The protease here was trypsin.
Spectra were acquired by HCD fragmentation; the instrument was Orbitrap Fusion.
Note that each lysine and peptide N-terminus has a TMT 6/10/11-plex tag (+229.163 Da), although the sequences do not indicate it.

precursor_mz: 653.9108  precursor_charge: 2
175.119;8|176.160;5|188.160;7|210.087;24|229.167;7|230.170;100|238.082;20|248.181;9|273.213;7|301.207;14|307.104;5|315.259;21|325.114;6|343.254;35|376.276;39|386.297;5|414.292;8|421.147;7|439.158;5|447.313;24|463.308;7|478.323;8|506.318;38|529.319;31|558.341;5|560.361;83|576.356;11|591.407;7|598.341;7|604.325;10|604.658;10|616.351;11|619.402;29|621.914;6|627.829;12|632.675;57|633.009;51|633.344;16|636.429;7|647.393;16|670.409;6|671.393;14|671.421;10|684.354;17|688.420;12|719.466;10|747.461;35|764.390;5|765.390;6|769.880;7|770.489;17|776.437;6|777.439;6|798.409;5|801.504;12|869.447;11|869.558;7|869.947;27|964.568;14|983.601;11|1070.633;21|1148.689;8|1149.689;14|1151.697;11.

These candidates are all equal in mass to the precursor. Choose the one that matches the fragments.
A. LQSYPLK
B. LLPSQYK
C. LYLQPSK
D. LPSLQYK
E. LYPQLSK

Answer C: LYLQPSK. Count the b and y ions that match: 4 for A, 3 for B, 10 for C, 3 for D and 6 for E.

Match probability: 0.99
Matched peaks:
376.276,y1
463.308,y2
560.361,y3
688.420,y4
801.504,y5
964.568,y6
343.254,b1
506.318,b2
619.402,b3
747.461,b4
670.409,y4-H2O
671.393,y4-NH3
315.259,a1
478.323,a2
591.407,a3
719.466,a4
230.170,intact tag